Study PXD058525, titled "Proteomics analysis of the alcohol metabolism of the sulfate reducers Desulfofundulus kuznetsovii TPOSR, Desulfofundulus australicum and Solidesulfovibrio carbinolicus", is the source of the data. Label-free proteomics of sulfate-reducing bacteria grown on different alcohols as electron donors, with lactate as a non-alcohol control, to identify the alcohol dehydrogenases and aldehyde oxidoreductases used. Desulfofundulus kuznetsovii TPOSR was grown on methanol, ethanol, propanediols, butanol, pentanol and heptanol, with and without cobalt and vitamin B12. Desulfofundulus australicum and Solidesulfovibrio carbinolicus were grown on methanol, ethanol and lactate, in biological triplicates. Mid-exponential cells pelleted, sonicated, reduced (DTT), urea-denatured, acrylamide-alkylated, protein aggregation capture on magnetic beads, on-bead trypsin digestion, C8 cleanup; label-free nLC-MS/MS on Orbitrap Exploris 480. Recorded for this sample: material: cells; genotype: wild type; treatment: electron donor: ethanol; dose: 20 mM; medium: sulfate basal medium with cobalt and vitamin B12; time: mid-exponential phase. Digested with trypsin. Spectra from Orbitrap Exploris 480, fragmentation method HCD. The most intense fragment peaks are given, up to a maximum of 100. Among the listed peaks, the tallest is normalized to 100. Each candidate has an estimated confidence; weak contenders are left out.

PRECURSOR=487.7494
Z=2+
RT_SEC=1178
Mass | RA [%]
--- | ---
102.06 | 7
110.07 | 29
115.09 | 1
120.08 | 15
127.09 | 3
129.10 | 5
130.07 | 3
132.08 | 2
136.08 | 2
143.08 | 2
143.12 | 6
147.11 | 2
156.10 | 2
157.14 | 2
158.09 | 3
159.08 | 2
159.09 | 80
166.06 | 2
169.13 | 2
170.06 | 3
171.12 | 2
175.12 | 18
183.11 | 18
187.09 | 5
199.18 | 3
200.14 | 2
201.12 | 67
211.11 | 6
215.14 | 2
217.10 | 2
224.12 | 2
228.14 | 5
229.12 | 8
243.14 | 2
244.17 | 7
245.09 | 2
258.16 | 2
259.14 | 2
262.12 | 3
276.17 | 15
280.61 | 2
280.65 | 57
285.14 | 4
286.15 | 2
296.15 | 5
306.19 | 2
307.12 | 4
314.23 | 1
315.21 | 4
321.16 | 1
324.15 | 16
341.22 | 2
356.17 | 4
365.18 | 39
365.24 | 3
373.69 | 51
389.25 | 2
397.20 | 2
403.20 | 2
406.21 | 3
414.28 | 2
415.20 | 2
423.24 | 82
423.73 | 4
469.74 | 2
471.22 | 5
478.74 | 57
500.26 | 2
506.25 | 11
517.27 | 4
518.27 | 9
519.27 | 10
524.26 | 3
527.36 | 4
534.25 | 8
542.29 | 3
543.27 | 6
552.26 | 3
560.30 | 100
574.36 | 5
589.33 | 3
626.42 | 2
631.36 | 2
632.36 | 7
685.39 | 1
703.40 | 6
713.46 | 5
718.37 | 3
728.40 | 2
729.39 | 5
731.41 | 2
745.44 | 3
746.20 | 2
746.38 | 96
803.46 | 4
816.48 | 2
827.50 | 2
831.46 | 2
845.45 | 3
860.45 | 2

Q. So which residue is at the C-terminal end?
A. R (arginine).

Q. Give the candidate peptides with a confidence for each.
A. EVWHFTR [confident]

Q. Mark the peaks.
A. 102.06 is a1 | 110.07 is imm H | 120.08 is imm F | 158.09 is y1-NH3 | 159.09 is imm W | 175.12 is y1 | 201.12 is a2 | 211.11 is b2-H2O | 229.12 is b2 | 258.16 is y2-H2O | 259.14 is y2-NH3 | 276.17 is y2 | 280.65 is y4^2 | 285.14 is internal-HF | 296.15 is internal-WH-CO | 324.15 is internal-WH | 365.18 is y5-NH3^2 | 373.69 is y5^2 | 406.21 is y3-NH3 | 415.20 is b3 | 423.24 is y3 | 471.22 is internal-WHF | 478.74 is precursor-H2O^2 | 524.26 is a4 | 534.25 is b4-H2O | 542.29 is y4-H2O | 543.27 is y4-NH3 | 552.26 is b4 | 560.30 is y4 | 746.38 is y5 | 845.45 is y6